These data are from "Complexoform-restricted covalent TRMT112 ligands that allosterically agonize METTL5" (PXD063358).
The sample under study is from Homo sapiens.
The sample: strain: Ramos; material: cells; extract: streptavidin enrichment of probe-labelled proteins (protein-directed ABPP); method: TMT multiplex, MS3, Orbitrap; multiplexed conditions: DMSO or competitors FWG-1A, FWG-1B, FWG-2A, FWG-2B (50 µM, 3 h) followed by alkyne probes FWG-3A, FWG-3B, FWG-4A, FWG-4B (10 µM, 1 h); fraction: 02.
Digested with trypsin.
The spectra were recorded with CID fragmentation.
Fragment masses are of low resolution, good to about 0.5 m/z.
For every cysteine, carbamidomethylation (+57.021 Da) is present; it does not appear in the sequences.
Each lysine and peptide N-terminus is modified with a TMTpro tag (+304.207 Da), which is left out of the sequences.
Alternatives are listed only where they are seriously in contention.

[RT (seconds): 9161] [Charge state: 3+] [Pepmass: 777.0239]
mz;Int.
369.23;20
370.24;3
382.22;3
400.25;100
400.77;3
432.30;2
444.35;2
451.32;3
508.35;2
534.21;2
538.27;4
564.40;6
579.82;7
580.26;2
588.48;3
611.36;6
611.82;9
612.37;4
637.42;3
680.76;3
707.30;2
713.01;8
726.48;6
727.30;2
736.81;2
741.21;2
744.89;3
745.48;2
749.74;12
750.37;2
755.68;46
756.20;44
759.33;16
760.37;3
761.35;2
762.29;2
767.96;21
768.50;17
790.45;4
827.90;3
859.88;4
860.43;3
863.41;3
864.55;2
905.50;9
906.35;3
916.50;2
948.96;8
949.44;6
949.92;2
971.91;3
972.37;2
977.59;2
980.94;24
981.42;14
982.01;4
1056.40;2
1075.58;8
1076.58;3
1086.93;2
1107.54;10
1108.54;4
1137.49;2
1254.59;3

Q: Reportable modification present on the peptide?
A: Affirmative: oxidation on M9.

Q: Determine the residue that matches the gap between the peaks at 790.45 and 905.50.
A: The step is 115.05; aspartate (D) has residue mass 115.03 and matches it.

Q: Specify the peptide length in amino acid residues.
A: Length: 18 residues.

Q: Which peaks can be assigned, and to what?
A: 369.23 y3, 370.24 y3 isotope, 432.30 y7(2+), 538.27 y9(2+), 564.40 b3, 611.36 y5, 611.82 y10(2+), 713.01 y12(2+), 726.48 y6, 727.30 y6 isotope, 790.45 b5, 859.88 b13(2+), 863.41 y7, 864.55 y7 isotope, 905.50 b6, 906.35 b6 isotope, 916.50 b14(2+), 980.94 b15(2+), 1075.58 y9, 1076.58 y9 isotope, 1107.54 b8, 1108.54 b8 isotope, 1254.59 b9

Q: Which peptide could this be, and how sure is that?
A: TASPEDSDM[Oxidation]PDHDLEPPR (prob. 0.99)

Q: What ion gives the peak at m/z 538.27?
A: The signal at m/z 538.27 is annotated y9(2+): the last 9 residues (PDHDLEPPR), charge 2+.

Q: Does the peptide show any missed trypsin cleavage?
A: Zero.